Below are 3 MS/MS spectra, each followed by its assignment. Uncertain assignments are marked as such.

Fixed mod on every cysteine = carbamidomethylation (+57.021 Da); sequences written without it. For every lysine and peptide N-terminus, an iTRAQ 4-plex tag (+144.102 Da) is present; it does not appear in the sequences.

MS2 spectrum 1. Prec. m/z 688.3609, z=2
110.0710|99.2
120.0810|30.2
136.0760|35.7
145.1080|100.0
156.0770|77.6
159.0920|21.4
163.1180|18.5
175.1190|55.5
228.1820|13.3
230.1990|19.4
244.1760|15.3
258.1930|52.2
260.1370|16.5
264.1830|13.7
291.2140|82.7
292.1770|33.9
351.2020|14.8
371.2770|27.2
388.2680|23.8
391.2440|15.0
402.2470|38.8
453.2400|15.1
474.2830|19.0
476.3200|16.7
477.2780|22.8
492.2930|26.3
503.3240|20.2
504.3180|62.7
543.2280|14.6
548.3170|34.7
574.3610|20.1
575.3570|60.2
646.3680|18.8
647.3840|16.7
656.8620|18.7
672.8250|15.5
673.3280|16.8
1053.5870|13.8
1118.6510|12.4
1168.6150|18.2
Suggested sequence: FVTPGLTQTMH, 99%
Elemental formula: C59[13C]3H98N15[15N]O17S
Protein match: Sperm microtubule inner protein 6 (SPMIP6, Q2MH31)
Protein positions: 42-52
Taxon: Mus musculus
Interpreted peaks:
* 110.0710 = Imm-H
* 120.0810 = Imm-F
* 145.1080 = tag ion
* 156.0770 = y1
* 264.1830 = a1
* 292.1770 = b1
* 391.2440 = b2
* 474.2830 = b3-H2O
* 492.2930 = b3
* 646.3680 = b5

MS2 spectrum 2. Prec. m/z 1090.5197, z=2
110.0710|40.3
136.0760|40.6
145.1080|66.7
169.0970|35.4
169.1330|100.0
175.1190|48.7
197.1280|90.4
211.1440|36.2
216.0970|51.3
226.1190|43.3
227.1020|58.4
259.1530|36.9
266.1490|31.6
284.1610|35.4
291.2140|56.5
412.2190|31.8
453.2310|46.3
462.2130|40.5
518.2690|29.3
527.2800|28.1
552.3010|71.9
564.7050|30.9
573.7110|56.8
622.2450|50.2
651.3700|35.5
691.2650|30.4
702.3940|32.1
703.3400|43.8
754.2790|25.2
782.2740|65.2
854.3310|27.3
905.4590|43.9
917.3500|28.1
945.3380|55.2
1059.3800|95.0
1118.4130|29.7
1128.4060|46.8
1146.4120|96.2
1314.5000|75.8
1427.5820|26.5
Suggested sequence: N[+0.9840]AMCCYNSPAIILPVSQP, 70%; alternatively another sequence or form, 30%
Interpreted peaks:
* 136.0760 = Imm-Y
* 145.1080 = tag ion
* 226.1190 = y2-H2O
* 227.1020 = y2-NH3
* 266.1490 = internal-PVS-H2O
* 284.1610 = internal-PVS
* 412.2190 = y4-H2O
* 462.2130 = b3
* 527.2800 = y5
* 622.2450 = b4
* 754.2790 = a5
* 782.2740 = b5
* 945.3380 = b6
* 1059.3800 = b7
* 1118.4130 = a8
* 1128.4060 = b8-H2O
* 1146.4120 = b8
* 1314.5000 = b10
* 1427.5820 = b11

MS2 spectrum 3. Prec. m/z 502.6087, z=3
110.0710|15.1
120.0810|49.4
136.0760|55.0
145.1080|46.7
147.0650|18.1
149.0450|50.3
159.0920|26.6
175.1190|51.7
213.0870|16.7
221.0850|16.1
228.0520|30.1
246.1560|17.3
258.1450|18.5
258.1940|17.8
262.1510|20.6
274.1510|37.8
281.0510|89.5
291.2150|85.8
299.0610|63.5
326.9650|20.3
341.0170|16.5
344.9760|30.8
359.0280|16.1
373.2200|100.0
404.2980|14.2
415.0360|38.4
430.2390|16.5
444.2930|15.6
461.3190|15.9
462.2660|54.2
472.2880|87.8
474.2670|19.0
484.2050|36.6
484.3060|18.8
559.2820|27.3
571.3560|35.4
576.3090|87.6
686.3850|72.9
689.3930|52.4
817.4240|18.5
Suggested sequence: EVVVN[+0.9840]MLNSLSR, 99%
Elemental formula: C61[13C]3H112N17[15N]O21S
Protein match: Sperm microtubule inner protein 6 (SPMIP6, Q2MH31)
Protein positions: 158-169
Taxon: Mus musculus
Interpreted peaks:
* 145.1080 = tag ion
* 175.1190 = y1
* 246.1560 = a1
* 262.1510 = y2
* 274.1510 = b1
* 373.2200 = b2
* 444.2930 = a3
* 462.2660 = y4
* 472.2880 = b3
* 559.2820 = y5-NH3
* 571.3560 = b4
* 576.3090 = y5
* 686.3850 = b5
* 689.3930 = y6
* 817.4240 = b6

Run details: The biological material was derived from Mus musculus. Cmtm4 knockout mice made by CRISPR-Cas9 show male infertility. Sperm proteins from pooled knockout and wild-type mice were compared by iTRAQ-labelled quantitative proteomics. The sample: material: sperm; itraq mix: Cmtm4 knockout and wild type. Proteolysis: trypsin. Acquisition was done on Q Exactive.